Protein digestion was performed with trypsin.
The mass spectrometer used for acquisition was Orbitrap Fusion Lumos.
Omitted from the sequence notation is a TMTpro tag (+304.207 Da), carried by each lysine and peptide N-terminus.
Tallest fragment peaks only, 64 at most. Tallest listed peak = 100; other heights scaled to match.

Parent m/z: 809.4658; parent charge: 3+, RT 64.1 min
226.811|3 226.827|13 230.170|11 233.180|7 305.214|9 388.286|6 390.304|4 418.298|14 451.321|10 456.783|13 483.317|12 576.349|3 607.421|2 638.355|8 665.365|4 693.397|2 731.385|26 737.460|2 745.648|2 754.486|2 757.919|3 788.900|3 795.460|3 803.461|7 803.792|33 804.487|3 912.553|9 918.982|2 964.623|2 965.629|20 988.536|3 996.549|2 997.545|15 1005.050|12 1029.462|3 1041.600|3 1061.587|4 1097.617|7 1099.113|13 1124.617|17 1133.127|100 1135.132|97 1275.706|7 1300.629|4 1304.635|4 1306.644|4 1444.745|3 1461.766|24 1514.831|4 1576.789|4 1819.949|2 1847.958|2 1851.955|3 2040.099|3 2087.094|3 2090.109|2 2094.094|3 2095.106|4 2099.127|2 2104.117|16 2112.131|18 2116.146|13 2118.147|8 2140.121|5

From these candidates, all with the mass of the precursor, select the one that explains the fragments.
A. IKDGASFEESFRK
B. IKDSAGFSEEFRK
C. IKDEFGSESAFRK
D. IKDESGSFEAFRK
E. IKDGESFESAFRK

(E)
The number of matched b and y ions is 13 for A, 13 for B, 19 for C, 13 for D and 21 for E.

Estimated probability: 99%
Peak assignments:
305.214 tag ion
390.304 a1
418.298 b1
451.321 y1
456.783 y5²⁺
483.317 b3²⁺
576.349 b5²⁺
607.421 y2
638.355 y8²⁺
693.397 b7²⁺
731.385 y10²⁺
737.460 y3-NH3
754.486 y3
757.919 b8²⁺
788.900 y11²⁺
803.461 prec-H2O³⁺
803.792 prec-NH3³⁺
912.553 y5
965.629 b3
988.536 b12²⁺
1005.050 y12²⁺
1041.600 y6
1275.706 y8
1444.745 y10-NH3
1461.766 y10
1514.831 b8
1576.789 y11